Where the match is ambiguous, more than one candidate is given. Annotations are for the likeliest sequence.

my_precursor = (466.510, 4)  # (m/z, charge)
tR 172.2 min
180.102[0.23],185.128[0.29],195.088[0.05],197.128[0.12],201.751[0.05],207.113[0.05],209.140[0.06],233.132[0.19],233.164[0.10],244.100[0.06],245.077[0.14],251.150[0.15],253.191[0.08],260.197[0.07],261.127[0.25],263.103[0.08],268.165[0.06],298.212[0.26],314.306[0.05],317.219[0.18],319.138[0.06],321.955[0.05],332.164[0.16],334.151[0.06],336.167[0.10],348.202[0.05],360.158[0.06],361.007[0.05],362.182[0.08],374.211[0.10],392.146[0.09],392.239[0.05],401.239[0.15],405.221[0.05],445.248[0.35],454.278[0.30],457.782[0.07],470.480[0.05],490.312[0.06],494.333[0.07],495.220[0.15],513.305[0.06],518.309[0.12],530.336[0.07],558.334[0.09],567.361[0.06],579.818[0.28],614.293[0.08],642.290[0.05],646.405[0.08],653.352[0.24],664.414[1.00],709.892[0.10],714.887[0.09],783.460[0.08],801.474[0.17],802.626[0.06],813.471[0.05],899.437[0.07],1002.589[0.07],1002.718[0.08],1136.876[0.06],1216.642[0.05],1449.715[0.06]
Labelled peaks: y2+ +LK at 260.20 | y3+ +G at 317.22 | y4+ +H at 454.28 | y5+ +L at 567.36 | y6+ +P at 664.41 | y7+ +H at 801.47 | y7++ at 401.24 | y8++ +L at 457.78 | y10++ +DE at 579.82 | y11++ +F at 653.35 | y12++ +L at 709.89 | b2+ +LA at 185.13 | b3+ +L at 298.21 | b4+ +M[+15.9949] at 445.25 | b5+ +L at 558.33 | b5-CH4SO+ at 494.33 | a5+ at 530.34 | HG internal at 195.09 | LM[+15.9949]-CO internal at 233.13 | DE internal at 245.08 | LH internal at 251.15 | LM[+15.9949] internal at 261.13 | FD internal at 263.10 | ALM[+15.9949] internal at 332.16 | LHP internal at 348.20 | LM[+15.9949]L internal at 374.21 | FDE internal at 392.15 | DELH internal at 495.22 | PLHGL internal at 518.31
Assignment: LALM[+15.9949]LFDELHPLHGLK (99%)
Modified residues: oxidation on M4
Elemental formula: C87H139N21O22S
Theoretical neutral mass: 1862.0124 Da
Share of listed intensity explained: 68%
Bonds covered: 12 of 15
Measured neutral mass: 1862.011 Da
Order not shown by the fragments: L1-A2, D7-E8, L15-K16

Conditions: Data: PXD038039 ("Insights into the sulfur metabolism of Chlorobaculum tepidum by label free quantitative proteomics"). Biological source: Chlorobaculum tepidum TLS. Sample conditions: material: whole cell lysate; time: 20 hours post incubation. Digestion: trypsin. Note that fragmentation was by HCD.